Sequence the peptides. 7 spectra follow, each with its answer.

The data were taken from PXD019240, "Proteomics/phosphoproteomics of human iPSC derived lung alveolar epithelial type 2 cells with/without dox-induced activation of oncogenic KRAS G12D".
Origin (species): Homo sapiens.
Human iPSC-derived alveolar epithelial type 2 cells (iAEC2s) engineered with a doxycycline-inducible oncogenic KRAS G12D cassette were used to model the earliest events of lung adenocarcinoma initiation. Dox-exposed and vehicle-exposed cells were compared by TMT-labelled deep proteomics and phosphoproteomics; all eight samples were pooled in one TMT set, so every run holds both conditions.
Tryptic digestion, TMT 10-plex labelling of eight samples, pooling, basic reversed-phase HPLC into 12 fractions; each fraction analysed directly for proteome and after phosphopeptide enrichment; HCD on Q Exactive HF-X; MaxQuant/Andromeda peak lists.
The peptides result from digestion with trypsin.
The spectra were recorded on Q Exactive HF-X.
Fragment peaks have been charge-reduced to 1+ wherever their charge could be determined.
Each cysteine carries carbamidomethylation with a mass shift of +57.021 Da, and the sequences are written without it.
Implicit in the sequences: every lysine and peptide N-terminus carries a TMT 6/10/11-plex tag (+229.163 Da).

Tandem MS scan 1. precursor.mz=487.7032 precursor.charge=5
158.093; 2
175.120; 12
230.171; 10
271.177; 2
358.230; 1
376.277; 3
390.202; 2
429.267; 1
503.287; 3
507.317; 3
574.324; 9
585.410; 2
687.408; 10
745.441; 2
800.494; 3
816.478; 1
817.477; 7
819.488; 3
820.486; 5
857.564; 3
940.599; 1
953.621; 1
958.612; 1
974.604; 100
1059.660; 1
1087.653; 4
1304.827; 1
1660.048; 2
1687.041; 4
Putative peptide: QAAKTEIEKLQMK (0.90)
Monoisotopic mass: 2433.4800 Da; Cleavages seen: 8 of 12; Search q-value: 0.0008; Species: Homo sapiens
Assigned peaks:
158.093; 2 (unknown)
175.120; 12 (unknown)
230.171; 10 (intact tag)
271.177; 2 (unknown)
358.230; 1 (b(1))
376.277; 3 (y(1))
390.202; 2 (unknown)
429.267; 1 (b(2))
503.287; 3 (unknown)
507.317; 3 (y(2))
574.324; 9 (unknown)
585.410; 2 (unknown)
687.408; 10 (unknown)
745.441; 2 (unknown)
800.494; 3 (unknown)
816.478; 1 (unknown)
817.477; 7 (unknown)
819.488; 3 (unknown)
820.486; 5 (unknown)
857.564; 3 (b(4))
940.599; 1 (b(5)-H2O)
953.621; 1 (unknown)
958.612; 1 (b(5))
974.604; 100 (unknown)
1059.660; 1 (a(6))
1087.653; 4 (b(6))
1304.827; 1 (unknown)
1660.048; 2 (unknown)
1687.041; 4 (b(9))

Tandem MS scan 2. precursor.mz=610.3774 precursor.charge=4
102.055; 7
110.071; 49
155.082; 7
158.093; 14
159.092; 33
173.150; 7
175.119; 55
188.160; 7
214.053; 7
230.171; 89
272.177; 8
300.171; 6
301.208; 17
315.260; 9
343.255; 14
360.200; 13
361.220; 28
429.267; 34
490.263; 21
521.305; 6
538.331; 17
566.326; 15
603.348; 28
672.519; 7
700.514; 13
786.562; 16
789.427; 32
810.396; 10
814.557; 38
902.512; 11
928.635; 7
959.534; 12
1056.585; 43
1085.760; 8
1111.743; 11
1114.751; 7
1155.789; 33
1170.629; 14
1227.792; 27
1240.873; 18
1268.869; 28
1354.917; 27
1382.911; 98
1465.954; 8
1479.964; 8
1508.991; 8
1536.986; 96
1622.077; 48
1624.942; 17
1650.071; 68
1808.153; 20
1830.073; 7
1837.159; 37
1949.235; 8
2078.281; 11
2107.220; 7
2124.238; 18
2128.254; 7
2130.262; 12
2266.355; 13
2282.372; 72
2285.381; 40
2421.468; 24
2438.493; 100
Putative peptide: LKNPKNPGLWLESVR (0.99)
Monoisotopic mass: 2437.4778 Da; Cleavages seen: 12 of 14; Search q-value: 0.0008; Species: Homo sapiens
Assigned peaks:
102.055; 7 (imm E)
110.071; 49 (unknown)
155.082; 7 (PG internal)
158.093; 14 (y(1)-NH3)
159.092; 33 (imm W)
173.150; 7 (unknown)
175.119; 55 (y(1))
188.160; 7 (unknown)
214.053; 7 (unknown)
230.171; 89 (intact tag)
272.177; 8 (LW-CO internal)
300.171; 6 (LW internal)
301.208; 17 (unknown)
315.260; 9 (a(1))
343.255; 14 (b(1))
360.200; 13 (unknown)
361.220; 28 (y(3))
429.267; 34 (unknown)
490.263; 21 (y(4))
521.305; 6 (unknown)
538.331; 17 (unknown)
566.326; 15 (unknown)
603.348; 28 (y(5))
672.519; 7 (a(2))
700.514; 13 (b(2))
786.562; 16 (a(3))
789.427; 32 (y(6))
810.396; 10 (unknown)
814.557; 38 (b(3))
902.512; 11 (y(7))
928.635; 7 (unknown)
959.534; 12 (y(8))
1056.585; 43 (y(9))
1085.760; 8 (unknown)
1111.743; 11 (unknown)
1114.751; 7 (unknown)
1155.789; 33 (unknown)
1170.629; 14 (y(10))
1227.792; 27 (unknown)
1240.873; 18 (a(5))
1268.869; 28 (b(5))
1354.917; 27 (a(6))
1382.911; 98 (b(6))
1465.954; 8 (unknown)
1479.964; 8 (b(7))
1508.991; 8 (a(8))
1536.986; 96 (b(8))
1622.077; 48 (a(9))
1624.942; 17 (y(12))
1650.071; 68 (b(9))
1808.153; 20 (unknown)
1830.073; 7 (unknown)
1837.159; 37 (unknown)
1949.235; 8 (b(11))
2078.281; 11 (b(12))
2107.220; 7 (unknown)
2124.238; 18 (unknown)
2128.254; 7 (unknown)
2130.262; 12 (unknown)
2266.355; 13 (unknown)
2282.372; 72 (unknown)
2285.381; 40 (unknown)
2421.468; 24 (unknown)
2438.493; 100 (p)

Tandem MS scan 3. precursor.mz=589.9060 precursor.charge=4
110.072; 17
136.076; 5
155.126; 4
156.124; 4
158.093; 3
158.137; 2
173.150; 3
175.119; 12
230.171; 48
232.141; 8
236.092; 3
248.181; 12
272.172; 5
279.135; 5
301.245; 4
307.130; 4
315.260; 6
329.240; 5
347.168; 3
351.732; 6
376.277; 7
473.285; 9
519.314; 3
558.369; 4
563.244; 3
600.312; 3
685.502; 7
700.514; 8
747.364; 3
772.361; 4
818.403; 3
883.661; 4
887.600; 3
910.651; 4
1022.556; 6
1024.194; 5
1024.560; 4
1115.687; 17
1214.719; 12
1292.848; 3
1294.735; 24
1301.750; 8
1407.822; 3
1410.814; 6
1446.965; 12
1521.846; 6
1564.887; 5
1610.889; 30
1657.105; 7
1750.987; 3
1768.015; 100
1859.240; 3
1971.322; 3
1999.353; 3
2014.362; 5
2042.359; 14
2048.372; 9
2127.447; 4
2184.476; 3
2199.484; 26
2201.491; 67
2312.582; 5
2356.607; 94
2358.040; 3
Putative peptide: IKPLPTKKTGK (0.90)
Monoisotopic mass: 2355.5956 Da; Cleavages seen: 4 of 10; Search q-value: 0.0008; Species: Homo sapiens
Assigned peaks:
110.072; 17 (unknown)
136.076; 5 (unknown)
155.126; 4 (unknown)
156.124; 4 (unknown)
158.093; 3 (unknown)
158.137; 2 (unknown)
173.150; 3 (unknown)
175.119; 12 (unknown)
230.171; 48 (intact tag)
232.141; 8 (unknown)
236.092; 3 (unknown)
248.181; 12 (unknown)
272.172; 5 (unknown)
279.135; 5 (unknown)
301.245; 4 (unknown)
307.130; 4 (unknown)
315.260; 6 (a(1))
329.240; 5 (unknown)
347.168; 3 (unknown)
351.732; 6 (unknown)
376.277; 7 (y(1))
473.285; 9 (unknown)
519.314; 3 (unknown)
558.369; 4 (unknown)
563.244; 3 (unknown)
600.312; 3 (unknown)
685.502; 7 (unknown)
700.514; 8 (b(2))
747.364; 3 (unknown)
772.361; 4 (unknown)
818.403; 3 (unknown)
883.661; 4 (unknown)
887.600; 3 (unknown)
910.651; 4 (b(4))
1022.556; 6 (unknown)
1024.194; 5 (unknown)
1024.560; 4 (unknown)
1115.687; 17 (unknown)
1214.719; 12 (unknown)
1292.848; 3 (unknown)
1294.735; 24 (unknown)
1301.750; 8 (unknown)
1407.822; 3 (unknown)
1410.814; 6 (unknown)
1446.965; 12 (y(7))
1521.846; 6 (unknown)
1564.887; 5 (unknown)
1610.889; 30 (unknown)
1657.105; 7 (y(9))
1750.987; 3 (unknown)
1768.015; 100 (unknown)
1859.240; 3 (unknown)
1971.322; 3 (unknown)
1999.353; 3 (unknown)
2014.362; 5 (y(10))
2042.359; 14 (unknown)
2048.372; 9 (unknown)
2127.447; 4 (unknown)
2184.476; 3 (unknown)
2199.484; 26 (unknown)
2201.491; 67 (unknown)
2312.582; 5 (unknown)
2356.607; 94 (p)
2358.040; 3 (unknown)

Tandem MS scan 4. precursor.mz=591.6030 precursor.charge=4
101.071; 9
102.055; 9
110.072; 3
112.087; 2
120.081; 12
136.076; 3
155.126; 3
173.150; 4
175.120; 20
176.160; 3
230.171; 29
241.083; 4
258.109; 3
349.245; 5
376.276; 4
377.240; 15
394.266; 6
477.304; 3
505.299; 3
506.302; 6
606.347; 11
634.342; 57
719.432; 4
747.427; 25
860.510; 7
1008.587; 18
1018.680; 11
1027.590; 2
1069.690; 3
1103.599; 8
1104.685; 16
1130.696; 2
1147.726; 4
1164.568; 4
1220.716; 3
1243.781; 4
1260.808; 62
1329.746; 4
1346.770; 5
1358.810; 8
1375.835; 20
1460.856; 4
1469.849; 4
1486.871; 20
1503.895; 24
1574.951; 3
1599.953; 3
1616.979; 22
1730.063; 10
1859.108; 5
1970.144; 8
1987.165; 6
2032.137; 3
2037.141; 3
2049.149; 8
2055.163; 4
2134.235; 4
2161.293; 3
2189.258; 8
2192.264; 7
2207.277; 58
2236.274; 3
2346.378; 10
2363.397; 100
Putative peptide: FQELLQDLEKKER (0.99)
Monoisotopic mass: 2362.3829 Da; Cleavages seen: 10 of 12; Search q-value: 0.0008; Species: Homo sapiens
Assigned peaks:
101.071; 9 (imm Q)
102.055; 9 (imm E)
110.072; 3 (unknown)
112.087; 2 (imm R-NH3)
120.081; 12 (imm F)
136.076; 3 (unknown)
155.126; 3 (unknown)
173.150; 4 (unknown)
175.120; 20 (y(1))
176.160; 3 (unknown)
230.171; 29 (intact tag)
241.083; 4 (unknown)
258.109; 3 (QE internal)
349.245; 5 (a(1))
376.276; 4 (unknown)
377.240; 15 (b(1))
394.266; 6 (unknown)
477.304; 3 (a(2))
505.299; 3 (b(2))
506.302; 6 (unknown)
606.347; 11 (a(3))
634.342; 57 (b(3))
719.432; 4 (a(4))
747.427; 25 (b(4))
860.510; 7 (b(5))
1008.587; 18 (unknown)
1018.680; 11 (y(4))
1027.590; 2 (unknown)
1069.690; 3 (unknown)
1103.599; 8 (b(7))
1104.685; 16 (unknown)
1130.696; 2 (y(5)-NH3)
1147.726; 4 (y(5))
1164.568; 4 (unknown)
1220.716; 3 (unknown)
1243.781; 4 (y(6)-NH3)
1260.808; 62 (y(6))
1329.746; 4 (unknown)
1346.770; 5 (unknown)
1358.810; 8 (y(7)-NH3)
1375.835; 20 (y(7))
1460.856; 4 (unknown)
1469.849; 4 (unknown)
1486.871; 20 (y(8)-NH3)
1503.895; 24 (y(8))
1574.951; 3 (unknown)
1599.953; 3 (y(9)-NH3)
1616.979; 22 (y(9))
1730.063; 10 (y(10))
1859.108; 5 (y(11))
1970.144; 8 (y(12)-NH3)
1987.165; 6 (y(12))
2032.137; 3 (unknown)
2037.141; 3 (unknown)
2049.149; 8 (unknown)
2055.163; 4 (unknown)
2134.235; 4 (unknown)
2161.293; 3 (unknown)
2189.258; 8 (unknown)
2192.264; 7 (unknown)
2207.277; 58 (unknown)
2236.274; 3 (unknown)
2346.378; 10 (unknown)
2363.397; 100 (p)

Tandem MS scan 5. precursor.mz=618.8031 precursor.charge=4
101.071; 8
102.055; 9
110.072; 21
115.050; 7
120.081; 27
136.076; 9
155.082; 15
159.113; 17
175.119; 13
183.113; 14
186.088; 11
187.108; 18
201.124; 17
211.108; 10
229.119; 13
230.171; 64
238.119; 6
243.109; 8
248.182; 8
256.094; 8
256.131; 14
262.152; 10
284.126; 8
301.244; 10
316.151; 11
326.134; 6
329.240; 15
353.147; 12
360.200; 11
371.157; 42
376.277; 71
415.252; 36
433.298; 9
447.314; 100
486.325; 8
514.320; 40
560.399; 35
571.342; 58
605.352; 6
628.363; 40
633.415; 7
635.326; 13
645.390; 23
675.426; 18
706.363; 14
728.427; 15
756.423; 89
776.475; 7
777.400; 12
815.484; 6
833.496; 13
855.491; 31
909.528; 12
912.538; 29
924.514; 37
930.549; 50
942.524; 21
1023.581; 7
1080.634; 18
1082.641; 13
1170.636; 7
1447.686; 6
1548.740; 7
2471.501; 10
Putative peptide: FEEAAFTCEYKYDGQR (0.90)
Monoisotopic mass: 2471.1833 Da; Cleavages seen: 8 of 15; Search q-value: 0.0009; Species: Homo sapiens
Assigned peaks:
101.071; 8 (imm Q)
102.055; 9 (imm E)
110.072; 21 (unknown)
115.050; 7 (unknown)
120.081; 27 (imm F)
136.076; 9 (imm Y)
155.082; 15 (unknown)
159.113; 17 (unknown)
175.119; 13 (y(1))
183.113; 14 (unknown)
186.088; 11 (unknown)
187.108; 18 (unknown)
201.124; 17 (unknown)
211.108; 10 (unknown)
229.119; 13 (unknown)
230.171; 64 (intact tag)
238.119; 6 (y(4)^2)
243.109; 8 (unknown)
248.182; 8 (unknown)
256.094; 8 (unknown)
256.131; 14 (unknown)
262.152; 10 (unknown)
284.126; 8 (unknown)
301.244; 10 (unknown)
316.151; 11 (unknown)
326.134; 6 (unknown)
329.240; 15 (unknown)
353.147; 12 (unknown)
360.200; 11 (y(3))
371.157; 42 (unknown)
376.277; 71 (unknown)
415.252; 36 (unknown)
433.298; 9 (unknown)
447.314; 100 (unknown)
486.325; 8 (unknown)
514.320; 40 (unknown)
560.399; 35 (unknown)
571.342; 58 (unknown)
605.352; 6 (unknown)
628.363; 40 (unknown)
633.415; 7 (unknown)
635.326; 13 (b(3))
645.390; 23 (unknown)
675.426; 18 (unknown)
706.363; 14 (b(4))
728.427; 15 (unknown)
756.423; 89 (unknown)
776.475; 7 (unknown)
777.400; 12 (b(5))
815.484; 6 (unknown)
833.496; 13 (unknown)
855.491; 31 (unknown)
909.528; 12 (unknown)
912.538; 29 (unknown)
924.514; 37 (unknown)
930.549; 50 (unknown)
942.524; 21 (unknown)
1023.581; 7 (unknown)
1080.634; 18 (unknown)
1082.641; 13 (unknown)
1170.636; 7 (unknown)
1447.686; 6 (y(9))
1548.740; 7 (y(10))
2471.501; 10 (unknown)

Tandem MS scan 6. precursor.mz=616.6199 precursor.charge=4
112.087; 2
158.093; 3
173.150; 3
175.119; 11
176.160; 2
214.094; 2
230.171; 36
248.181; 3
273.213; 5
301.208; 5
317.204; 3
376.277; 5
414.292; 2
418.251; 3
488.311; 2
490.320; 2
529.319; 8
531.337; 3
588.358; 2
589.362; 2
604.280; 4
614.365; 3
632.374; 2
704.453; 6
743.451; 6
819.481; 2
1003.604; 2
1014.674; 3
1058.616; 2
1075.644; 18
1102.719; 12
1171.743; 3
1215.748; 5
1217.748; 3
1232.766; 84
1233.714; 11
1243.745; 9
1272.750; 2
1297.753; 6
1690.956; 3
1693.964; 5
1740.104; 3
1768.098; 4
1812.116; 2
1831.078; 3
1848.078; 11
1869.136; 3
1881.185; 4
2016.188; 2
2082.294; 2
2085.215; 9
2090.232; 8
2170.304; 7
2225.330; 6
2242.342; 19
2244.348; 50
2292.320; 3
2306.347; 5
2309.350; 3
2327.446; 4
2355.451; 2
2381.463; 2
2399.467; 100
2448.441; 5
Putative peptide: STLGPKGM[Oxidation]DKILLSSGR (0.90)
Monoisotopic mass: 2462.4499 Da; Cleavages seen: 8 of 16; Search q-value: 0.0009; Species: Homo sapiens
Assigned peaks:
112.087; 2 (imm R-NH3)
158.093; 3 (y(1)-NH3)
173.150; 3 (unknown)
175.119; 11 (y(1))
176.160; 2 (unknown)
214.094; 2 (unknown)
230.171; 36 (intact tag)
248.181; 3 (unknown)
273.213; 5 (unknown)
301.208; 5 (unknown)
317.204; 3 (b(1))
376.277; 5 (unknown)
414.292; 2 (unknown)
418.251; 3 (b(2))
488.311; 2 (unknown)
490.320; 2 (unknown)
529.319; 8 (unknown)
531.337; 3 (b(3))
588.358; 2 (b(4))
589.362; 2 (unknown)
604.280; 4 (unknown)
614.365; 3 (y(6)-H2O)
632.374; 2 (y(6))
704.453; 6 (unknown)
743.451; 6 (unknown)
819.481; 2 (unknown)
1003.604; 2 (unknown)
1014.674; 3 (unknown)
1058.616; 2 (unknown)
1075.644; 18 (unknown)
1102.719; 12 (y(8))
1171.743; 3 (unknown)
1215.748; 5 (unknown)
1217.748; 3 (y(9))
1232.766; 84 (unknown)
1233.714; 11 (unknown)
1243.745; 9 (unknown)
1272.750; 2 (unknown)
1297.753; 6 (b(9)-CH4SO)
1690.956; 3 (unknown)
1693.964; 5 (unknown)
1740.104; 3 (unknown)
1768.098; 4 (b(11)-CH4SO)
1812.116; 2 (y(13)-CH4SO)
1831.078; 3 (unknown)
1848.078; 11 (unknown)
1869.136; 3 (y(14)-CH4SO)
1881.185; 4 (b(12)-CH4SO)
2016.188; 2 (unknown)
2082.294; 2 (unknown)
2085.215; 9 (unknown)
2090.232; 8 (unknown)
2170.304; 7 (unknown)
2225.330; 6 (unknown)
2242.342; 19 (unknown)
2244.348; 50 (unknown)
2292.320; 3 (unknown)
2306.347; 5 (unknown)
2309.350; 3 (unknown)
2327.446; 4 (unknown)
2355.451; 2 (unknown)
2381.463; 2 (unknown)
2399.467; 100 (unknown)
2448.441; 5 (unknown)

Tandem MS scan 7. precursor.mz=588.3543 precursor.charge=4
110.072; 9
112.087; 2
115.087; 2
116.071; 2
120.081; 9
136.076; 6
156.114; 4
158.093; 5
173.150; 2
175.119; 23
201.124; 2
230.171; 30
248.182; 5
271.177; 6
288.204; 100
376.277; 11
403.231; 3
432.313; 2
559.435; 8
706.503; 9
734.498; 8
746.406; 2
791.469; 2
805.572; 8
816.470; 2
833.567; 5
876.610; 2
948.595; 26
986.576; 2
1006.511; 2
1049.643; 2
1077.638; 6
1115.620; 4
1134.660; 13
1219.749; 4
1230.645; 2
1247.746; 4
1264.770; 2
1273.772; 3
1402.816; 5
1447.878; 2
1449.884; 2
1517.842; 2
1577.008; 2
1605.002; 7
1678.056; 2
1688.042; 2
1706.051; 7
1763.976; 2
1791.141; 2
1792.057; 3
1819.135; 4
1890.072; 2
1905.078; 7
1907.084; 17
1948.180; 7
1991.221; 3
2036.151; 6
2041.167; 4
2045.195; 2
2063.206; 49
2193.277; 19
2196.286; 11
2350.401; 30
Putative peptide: KFVDEGIKTLEDLR (0.99)
Monoisotopic mass: 2349.3876 Da; Cleavages seen: 13 of 13; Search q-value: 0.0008; Species: Homo sapiens
Assigned peaks:
110.072; 9 (unknown)
112.087; 2 (imm R-NH3)
115.087; 2 (unknown)
116.071; 2 (unknown)
120.081; 9 (imm F)
136.076; 6 (unknown)
156.114; 4 (unknown)
158.093; 5 (y(1)-NH3)
173.150; 2 (unknown)
175.119; 23 (y(1))
201.124; 2 (unknown)
230.171; 30 (intact tag)
248.182; 5 (unknown)
271.177; 6 (y(2)-NH3)
288.204; 100 (y(2))
376.277; 11 (unknown)
403.231; 3 (y(3))
432.313; 2 (unknown)
559.435; 8 (a(1))
706.503; 9 (a(2))
734.498; 8 (b(2))
746.406; 2 (y(6))
791.469; 2 (unknown)
805.572; 8 (a(3))
816.470; 2 (unknown)
833.567; 5 (b(3))
876.610; 2 (unknown)
948.595; 26 (b(4))
986.576; 2 (unknown)
1006.511; 2 (unknown)
1049.643; 2 (a(5))
1077.638; 6 (b(5))
1115.620; 4 (unknown)
1134.660; 13 (b(6))
1219.749; 4 (a(7))
1230.645; 2 (unknown)
1247.746; 4 (b(7))
1264.770; 2 (unknown)
1273.772; 3 (y(9))
1402.816; 5 (y(10))
1447.878; 2 (unknown)
1449.884; 2 (unknown)
1517.842; 2 (y(11))
1577.008; 2 (a(8))
1605.002; 7 (b(8))
1678.056; 2 (a(9))
1688.042; 2 (b(9)-H2O)
1706.051; 7 (b(9))
1763.976; 2 (y(13))
1791.141; 2 (a(10))
1792.057; 3 (unknown)
1819.135; 4 (b(10))
1890.072; 2 (unknown)
1905.078; 7 (unknown)
1907.084; 17 (unknown)
1948.180; 7 (b(11))
1991.221; 3 (unknown)
2036.151; 6 (unknown)
2041.167; 4 (unknown)
2045.195; 2 (b(12)-H2O)
2063.206; 49 (b(12))
2193.277; 19 (unknown)
2196.286; 11 (unknown)
2350.401; 30 (p)